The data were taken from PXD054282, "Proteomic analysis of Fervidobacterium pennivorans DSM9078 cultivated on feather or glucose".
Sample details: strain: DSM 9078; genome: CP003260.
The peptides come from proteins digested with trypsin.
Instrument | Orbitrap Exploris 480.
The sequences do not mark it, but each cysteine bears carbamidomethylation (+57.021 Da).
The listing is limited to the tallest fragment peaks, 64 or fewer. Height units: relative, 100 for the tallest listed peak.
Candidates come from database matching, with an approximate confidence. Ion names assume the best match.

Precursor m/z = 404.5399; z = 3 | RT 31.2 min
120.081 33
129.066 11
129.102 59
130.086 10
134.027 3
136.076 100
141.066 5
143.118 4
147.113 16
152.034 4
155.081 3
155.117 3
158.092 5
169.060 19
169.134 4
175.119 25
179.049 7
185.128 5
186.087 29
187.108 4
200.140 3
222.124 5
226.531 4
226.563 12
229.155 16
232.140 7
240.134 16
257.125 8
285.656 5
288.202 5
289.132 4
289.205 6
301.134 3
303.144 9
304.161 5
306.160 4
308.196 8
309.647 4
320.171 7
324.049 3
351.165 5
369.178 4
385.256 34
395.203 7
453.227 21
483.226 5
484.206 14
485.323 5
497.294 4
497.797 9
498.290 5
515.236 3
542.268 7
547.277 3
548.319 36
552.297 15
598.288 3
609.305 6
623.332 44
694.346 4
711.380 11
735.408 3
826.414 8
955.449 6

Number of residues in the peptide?
Number of residues: 9.

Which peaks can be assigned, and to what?
b(2)-H2O²⁺ = 120.081, Imm-Y = 136.076, y(2) = 229.155, b(2)-NH3 = 240.134, b(3)-NH3 = 369.178, y(3) = 385.256, b(4)-NH3 = 484.206, y(4) = 548.319, y(5) = 711.380, y(6) = 826.414, y(7) = 955.449

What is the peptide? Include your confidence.
QKEDYYRPL
Confidence: near certain
Not ruled out: none

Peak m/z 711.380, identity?
m/z 711.380 is assigned as y(5), that is, the last 5 residues (YYRPL), charge 1+.

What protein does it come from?
CRISPR system single-strand-specific deoxyribonuclease Cas10/Csm1 (subtype III-A) (Ferpe_1554, H9UDM8), residues 140 to 148.